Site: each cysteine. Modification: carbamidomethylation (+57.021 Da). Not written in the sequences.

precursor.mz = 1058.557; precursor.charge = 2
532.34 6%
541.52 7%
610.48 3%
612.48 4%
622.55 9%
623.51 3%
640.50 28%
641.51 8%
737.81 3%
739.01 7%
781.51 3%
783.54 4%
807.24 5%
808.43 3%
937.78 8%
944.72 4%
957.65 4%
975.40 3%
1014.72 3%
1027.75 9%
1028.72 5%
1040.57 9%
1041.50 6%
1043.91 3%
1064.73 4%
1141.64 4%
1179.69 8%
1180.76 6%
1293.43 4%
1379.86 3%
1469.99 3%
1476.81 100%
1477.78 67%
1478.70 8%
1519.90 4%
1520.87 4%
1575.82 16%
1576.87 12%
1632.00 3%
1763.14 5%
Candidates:
1. KLISVVPSIDTGVCDQQTR - 0.90
PTMs: only the fixed ones
Theoretical neutral mass: 2115.0994 Da
Share of listed intensity explained: 73%
Order taken from the database: K1-V5, S8-I9, D10-C14, Q16-R19
Peak labels: 1476.81: y13 | 1477.78: y13+i | 640.50: b6 | 1575.82: y14 | 1576.87: y14+i | 622.55: b6-18 | 1179.69: y10 | 641.51: b6+i | 937.78: b9 | 541.52: b5 | 739.01: y13^2 | 1180.76: y10+i | 532.34: y4 | 612.48: a6 | 1379.86: y12 | 1469.99: b14

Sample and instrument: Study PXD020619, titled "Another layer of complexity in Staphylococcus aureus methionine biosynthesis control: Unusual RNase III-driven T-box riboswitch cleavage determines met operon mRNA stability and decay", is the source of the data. Organism: Staphylococcus aureus subsp. aureus str. Newman. The study examines how a T-box riboswitch and RNase III/RNase J-mediated RNA decay control the methionine biosynthesis operon metICFE-mdh in Staphylococcus aureus. For proteomics, bacteria grown in chemically defined medium without methionine were given methionine and sampled over time, both for label-free protein quantification and for protein half-life determination by a SILAC-style heavy/light arginine and lysine medium switch. Protease for the digest: trypsin. Fragments were measured at unit resolution, so match them within 0.5 m/z.